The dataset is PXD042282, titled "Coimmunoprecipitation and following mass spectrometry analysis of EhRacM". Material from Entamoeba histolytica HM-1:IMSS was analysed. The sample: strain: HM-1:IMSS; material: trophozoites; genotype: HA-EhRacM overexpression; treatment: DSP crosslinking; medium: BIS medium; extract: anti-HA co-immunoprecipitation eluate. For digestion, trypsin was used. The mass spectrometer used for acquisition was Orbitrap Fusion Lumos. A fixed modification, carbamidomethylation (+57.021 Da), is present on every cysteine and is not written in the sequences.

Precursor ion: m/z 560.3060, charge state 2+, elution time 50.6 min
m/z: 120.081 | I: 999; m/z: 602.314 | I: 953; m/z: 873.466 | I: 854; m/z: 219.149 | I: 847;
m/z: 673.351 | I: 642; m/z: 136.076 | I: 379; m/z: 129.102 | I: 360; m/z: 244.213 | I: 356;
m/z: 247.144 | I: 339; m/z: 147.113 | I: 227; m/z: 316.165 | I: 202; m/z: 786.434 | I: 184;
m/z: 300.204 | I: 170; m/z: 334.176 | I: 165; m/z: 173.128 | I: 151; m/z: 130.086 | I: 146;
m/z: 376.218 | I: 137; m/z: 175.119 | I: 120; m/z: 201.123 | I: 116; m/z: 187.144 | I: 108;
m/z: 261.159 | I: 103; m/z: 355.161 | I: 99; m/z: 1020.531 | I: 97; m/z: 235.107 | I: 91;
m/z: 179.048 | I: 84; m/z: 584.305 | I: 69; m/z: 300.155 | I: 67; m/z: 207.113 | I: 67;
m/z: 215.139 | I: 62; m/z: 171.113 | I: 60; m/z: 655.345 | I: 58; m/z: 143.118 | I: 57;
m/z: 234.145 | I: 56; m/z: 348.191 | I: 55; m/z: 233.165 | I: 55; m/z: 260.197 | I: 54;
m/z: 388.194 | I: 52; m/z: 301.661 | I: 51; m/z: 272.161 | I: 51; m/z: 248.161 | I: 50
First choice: VFSIAPEGATK [high, 99%]
PTMs: none | Chemical formula: C51H82N12O16 | Theoretical neutral mass: 1118.5972 Da | Precursor mass error: +0.2 ppm | Share of listed intensity explained: 80% | Bond coverage: 8 of 10 | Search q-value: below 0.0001 | Protein match: Coronin (EHI_082080, C4M5U0) | Protein positions: 545-555 | Protein's organism: Entamoeba histolytica | Neutral mass: 1118.597 Da | Order not shown by the fragments: P6-E7, G8-A9
Labelled peaks: y1 at 147.113 | y2 at 248.161 | y4 at 376.218 | y6 at 602.314 | y6(2+) at 301.661 | y7 at 673.351 | y8 at 786.434 | y9 at 873.466 | y10 at 1020.531 | b2 at 247.144 | b3 at 334.176 | y1-H2O at 129.102 | y1-NH3 at 130.086 | y6-H2O at 584.305 | y7-H2O at 655.345 | b3-H2O at 316.165 | a2 at 219.149 | int. SI-CO at 173.128 | int. SI at 201.123 | int. FS-CO at 207.113 | int. FS at 235.107 | int. SIA at 272.161 | int. FSI at 348.191 | int. APEG at 355.161 | Imm-F at 120.081